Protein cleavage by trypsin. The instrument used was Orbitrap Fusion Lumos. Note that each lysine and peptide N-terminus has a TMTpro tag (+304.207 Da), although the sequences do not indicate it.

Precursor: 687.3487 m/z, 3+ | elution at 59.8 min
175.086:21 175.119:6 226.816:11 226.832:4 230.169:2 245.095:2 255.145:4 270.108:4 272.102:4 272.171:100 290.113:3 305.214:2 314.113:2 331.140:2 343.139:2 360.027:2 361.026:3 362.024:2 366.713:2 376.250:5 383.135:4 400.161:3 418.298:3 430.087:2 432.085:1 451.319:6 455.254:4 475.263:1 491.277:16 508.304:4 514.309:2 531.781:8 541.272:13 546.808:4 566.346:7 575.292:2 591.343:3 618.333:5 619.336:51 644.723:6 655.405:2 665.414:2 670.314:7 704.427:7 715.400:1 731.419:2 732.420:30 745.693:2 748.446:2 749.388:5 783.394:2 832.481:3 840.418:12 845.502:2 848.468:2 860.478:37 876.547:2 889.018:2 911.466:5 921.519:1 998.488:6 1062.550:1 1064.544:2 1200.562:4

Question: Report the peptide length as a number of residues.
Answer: It has 16 residues.

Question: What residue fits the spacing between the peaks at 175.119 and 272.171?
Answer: Gap 97.052: proline (P), residue mass 97.053.

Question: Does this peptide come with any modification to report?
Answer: Yes. Reportable: oxidation on W6.

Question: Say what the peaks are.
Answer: y1 175.119, y2 272.171, y5 541.272, y6 670.314, y7 783.394, y8 840.418, y10 998.488, y11 1200.562, b1 376.250, b2 491.277, b3 619.336, b4 732.420, b5 860.478, b6 1062.550, y2-NH3 255.145, b4-NH3 715.400, a3 591.343, a4 704.427, a5 832.481, internal PGD 270.108, internal W[Oxidation]S-H2O 272.102, internal W[Oxidation]S 290.113, internal QW[Oxidation] 331.140, whole tag 305.214

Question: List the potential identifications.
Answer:
* ADQIQW[Oxidation]SAGIEPGDPR: strong